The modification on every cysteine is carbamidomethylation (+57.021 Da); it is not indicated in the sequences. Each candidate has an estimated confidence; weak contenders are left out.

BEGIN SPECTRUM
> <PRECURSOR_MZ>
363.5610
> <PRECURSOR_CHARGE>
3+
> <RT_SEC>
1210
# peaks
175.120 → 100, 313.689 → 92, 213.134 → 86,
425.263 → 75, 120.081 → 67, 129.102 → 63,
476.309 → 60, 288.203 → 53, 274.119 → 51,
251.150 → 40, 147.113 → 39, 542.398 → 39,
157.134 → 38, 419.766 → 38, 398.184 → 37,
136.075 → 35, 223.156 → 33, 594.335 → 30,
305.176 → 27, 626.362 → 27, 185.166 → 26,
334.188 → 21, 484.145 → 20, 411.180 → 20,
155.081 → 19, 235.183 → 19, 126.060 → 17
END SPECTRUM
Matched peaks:
ion	m/z
y1 +R	175.120
y5	626.362
y5(2+)	313.689
y7(2+) +VL	419.766
y8(2+) +L	476.309
b2 +HL	251.150
y5-NH3(2+)	305.176
a2	223.156
Leading candidate: HLVLPPTRR
How sure: 95%
Runners-up: none
PTMs: none
Precursor error: -0.3 ppm
Intensity explained: 36%
Bonds covered: 4 of 8
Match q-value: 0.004
Protein: 5'(3')-deoxyribonucleotidase, cytosolic type (NT5C, Q8TCD5)
Residues: 170-178
Taxon: Homo sapiens
Neutral mass: 1087.661 Da
Stretches of unproven order: V3-L4, P5-R8

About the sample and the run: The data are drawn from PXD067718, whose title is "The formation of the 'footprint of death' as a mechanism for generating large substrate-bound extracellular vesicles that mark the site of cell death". Sample organism: Homo sapiens. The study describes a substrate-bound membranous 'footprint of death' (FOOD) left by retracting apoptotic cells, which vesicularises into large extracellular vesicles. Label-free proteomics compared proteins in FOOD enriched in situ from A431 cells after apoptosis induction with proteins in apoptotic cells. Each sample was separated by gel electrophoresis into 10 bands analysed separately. Sample conditions: strain: A431; treatment: BH3-mimetic cocktail (ABT-737 plus S63845); dose: 2.5 µM ABT-737, 0.5 µM S63845. Digestion was done with trypsin. The fragmentation method was HCD, and the measurements were made on Orbitrap Eclipse.